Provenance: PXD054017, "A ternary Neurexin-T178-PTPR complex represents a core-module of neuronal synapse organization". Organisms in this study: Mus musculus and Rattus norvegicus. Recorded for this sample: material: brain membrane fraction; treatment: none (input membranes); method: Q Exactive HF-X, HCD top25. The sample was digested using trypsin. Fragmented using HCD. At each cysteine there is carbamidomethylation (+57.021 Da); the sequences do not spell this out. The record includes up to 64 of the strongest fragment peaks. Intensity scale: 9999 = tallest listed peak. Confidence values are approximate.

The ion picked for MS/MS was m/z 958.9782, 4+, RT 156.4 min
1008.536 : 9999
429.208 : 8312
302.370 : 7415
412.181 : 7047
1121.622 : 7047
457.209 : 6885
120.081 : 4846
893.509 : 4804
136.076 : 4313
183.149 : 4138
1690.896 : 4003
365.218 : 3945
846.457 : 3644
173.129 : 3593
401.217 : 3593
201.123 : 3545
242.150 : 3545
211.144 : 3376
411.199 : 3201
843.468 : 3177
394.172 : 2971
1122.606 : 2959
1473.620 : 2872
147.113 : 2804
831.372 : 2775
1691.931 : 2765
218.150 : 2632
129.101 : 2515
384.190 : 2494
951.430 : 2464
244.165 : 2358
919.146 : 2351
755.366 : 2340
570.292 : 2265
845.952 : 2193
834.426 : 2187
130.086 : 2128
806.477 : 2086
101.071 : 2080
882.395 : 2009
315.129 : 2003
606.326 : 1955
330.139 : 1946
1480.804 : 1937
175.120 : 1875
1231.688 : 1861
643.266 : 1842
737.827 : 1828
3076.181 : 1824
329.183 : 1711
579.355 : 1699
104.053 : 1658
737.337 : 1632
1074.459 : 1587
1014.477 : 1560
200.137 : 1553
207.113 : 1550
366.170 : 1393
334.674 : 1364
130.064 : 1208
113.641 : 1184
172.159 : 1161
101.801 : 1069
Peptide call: GTGNVPASACSSVAQDADNVLQPIMDLLDSNLTLFAK
Confidence in the match: 0.90
Competing matches: n/a
Modifications: only the fixed ones | Molecular formula: C163H266N44O58S2 | Calculated mass: 3831.8659 Da | Error: +4.6 ppm | Bonds covered: 12 of 36 | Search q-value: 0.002
Ions assigned:
  101.071 imm Q
  104.053 imm M
  120.081 imm F
  129.101 y1-H2O
  130.086 y1-NH3
  147.113 y1
  183.149 internal PI-CO
  200.137 y2-H2O
  201.123 y2-NH3
  211.144 internal PI
  218.150 y2
  242.150 internal LQ
  315.129 internal AQD
  329.183 internal NLT
  330.139 b4
  365.218 y3
  401.217 a5
  411.199 b5-H2O
  412.181 b5-NH3
  429.208 b5
  457.209 internal PIMD
  570.292 internal PIMDL
  579.355 y5
  755.366 b9
  806.477 y7
  845.952 y15^2+
  846.457 y15^2+ M+1
  893.509 y8
  1008.536 y9
  1121.622 y10
  1690.896 y15